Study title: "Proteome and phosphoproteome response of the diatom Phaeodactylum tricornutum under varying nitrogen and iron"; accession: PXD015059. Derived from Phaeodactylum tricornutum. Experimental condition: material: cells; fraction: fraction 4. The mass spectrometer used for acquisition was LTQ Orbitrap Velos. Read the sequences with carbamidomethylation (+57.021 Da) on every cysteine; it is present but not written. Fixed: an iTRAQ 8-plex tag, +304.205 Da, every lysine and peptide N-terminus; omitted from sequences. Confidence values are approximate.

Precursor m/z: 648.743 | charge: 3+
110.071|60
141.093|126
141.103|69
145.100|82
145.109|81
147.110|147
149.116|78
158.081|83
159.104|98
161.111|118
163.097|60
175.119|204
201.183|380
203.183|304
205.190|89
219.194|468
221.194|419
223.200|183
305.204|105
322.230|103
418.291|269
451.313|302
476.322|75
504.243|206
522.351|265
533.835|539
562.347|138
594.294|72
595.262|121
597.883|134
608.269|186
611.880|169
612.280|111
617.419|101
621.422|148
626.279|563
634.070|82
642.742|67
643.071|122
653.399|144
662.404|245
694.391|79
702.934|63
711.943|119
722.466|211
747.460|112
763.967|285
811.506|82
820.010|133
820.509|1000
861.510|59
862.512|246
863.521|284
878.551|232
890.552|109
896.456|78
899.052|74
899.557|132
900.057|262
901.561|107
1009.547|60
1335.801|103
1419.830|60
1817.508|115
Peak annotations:
451.313,y1
522.351,y2
621.422,y3
722.466,y4
878.551,y6
763.967,y9²⁺
418.291,b1
476.322,b3²⁺
533.835,b4²⁺
562.347,b5²⁺
611.880,b6²⁺
662.404,b7²⁺
711.943,b8²⁺
747.460,b9²⁺
653.399,b7-H2O²⁺
702.934,b8-H2O²⁺
642.742,parent-H2O³⁺
643.071,parent-NH3³⁺
Sequence: ITKDGVTVAK
Estimated probability: 99%
Alternative assignments: none found
Chemical formula: C66[13C]21H154N21[15N]3O24
Calculated mass: 1943.2183 Da